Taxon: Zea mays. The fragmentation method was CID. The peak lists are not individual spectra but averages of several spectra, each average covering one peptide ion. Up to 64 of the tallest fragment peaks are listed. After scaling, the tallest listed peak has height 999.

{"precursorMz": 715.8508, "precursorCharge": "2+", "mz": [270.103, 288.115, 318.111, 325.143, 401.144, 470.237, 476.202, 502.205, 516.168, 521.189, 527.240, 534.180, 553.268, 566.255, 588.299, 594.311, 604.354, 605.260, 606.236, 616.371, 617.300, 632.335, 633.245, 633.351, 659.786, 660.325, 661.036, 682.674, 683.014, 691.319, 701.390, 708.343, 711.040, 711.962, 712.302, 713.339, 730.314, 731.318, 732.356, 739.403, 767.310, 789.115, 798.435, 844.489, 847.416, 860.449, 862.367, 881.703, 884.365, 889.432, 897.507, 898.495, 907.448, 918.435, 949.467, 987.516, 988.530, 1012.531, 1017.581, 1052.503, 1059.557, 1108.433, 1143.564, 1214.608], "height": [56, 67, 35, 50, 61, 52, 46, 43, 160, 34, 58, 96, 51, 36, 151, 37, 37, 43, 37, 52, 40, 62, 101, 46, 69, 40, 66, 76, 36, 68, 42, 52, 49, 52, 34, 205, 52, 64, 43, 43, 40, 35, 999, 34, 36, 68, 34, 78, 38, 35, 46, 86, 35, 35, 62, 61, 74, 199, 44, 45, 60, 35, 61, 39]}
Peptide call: ESAMDVPINLDAR (confidence 0.99)
Modified residues: none; Molecular formula: C59H99N17O22S; Share of listed intensity explained: 48%; Residues the ladder does not order: E1-S2, N9-R13
Assignments:
- b3-18, 270.103
- b3, 288.115
- internal AMD, 318.111
- b4-18, 401.144
- b5-18, 516.168
- b5, 534.180
- y5, 588.299
- a6, 605.260
- b6, 633.245
- y6, 701.390
- b7-18, 712.302
- b7, 730.314
- y7, 798.435
- y8, 897.507
- y9, 1012.531
- b10-18, 1052.503
- y10, 1143.564
- y11, 1214.608